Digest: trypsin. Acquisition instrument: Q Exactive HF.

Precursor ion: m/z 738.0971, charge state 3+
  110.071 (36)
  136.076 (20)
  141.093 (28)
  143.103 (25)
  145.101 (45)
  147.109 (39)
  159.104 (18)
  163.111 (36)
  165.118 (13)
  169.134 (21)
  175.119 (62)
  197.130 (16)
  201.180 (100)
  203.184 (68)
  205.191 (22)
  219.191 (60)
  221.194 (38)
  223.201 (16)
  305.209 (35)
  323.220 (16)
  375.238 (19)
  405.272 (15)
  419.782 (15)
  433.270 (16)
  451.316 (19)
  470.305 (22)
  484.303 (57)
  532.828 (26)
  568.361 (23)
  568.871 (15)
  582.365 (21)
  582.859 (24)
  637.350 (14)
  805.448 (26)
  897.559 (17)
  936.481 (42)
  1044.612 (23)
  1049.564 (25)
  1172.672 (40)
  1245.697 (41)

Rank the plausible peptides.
{"[iTRAQ8plex]-TK[iTRAQ8plex]EPVIMSTLETVR": "high, 99%"}

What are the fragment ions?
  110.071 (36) none
  136.076 (20) none
  141.093 (28) none
  143.103 (25) none
  145.101 (45) none
  147.109 (39) none
  159.104 (18) none
  163.111 (36) none
  165.118 (13) none
  169.134 (21) none
  175.119 (62) y1
  197.130 (16) none
  201.180 (100) none
  203.184 (68) none
  205.191 (22) none
  219.191 (60) none
  221.194 (38) none
  223.201 (16) none
  305.209 (35) none
  323.220 (16) none
  375.238 (19) y3
  405.272 (15) none
  419.782 (15) b2++
  433.270 (16) none
  451.316 (19) none
  470.305 (22) none
  484.303 (57) b3++
  532.828 (26) b4++
  568.361 (23) none
  568.871 (15) none
  582.365 (21) b5++
  582.859 (24) none
  637.350 (14) none
  805.448 (26) y7
  897.559 (17) none
  936.481 (42) y8
  1044.612 (23) none
  1049.564 (25) y9
  1172.672 (40) none
  1245.697 (41) y11

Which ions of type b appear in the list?
b2, b3, b4 and b5.

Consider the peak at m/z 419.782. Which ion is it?
The annotation at m/z 419.782 is b2++, which stands for the first 2 residues (TK), charge 2+.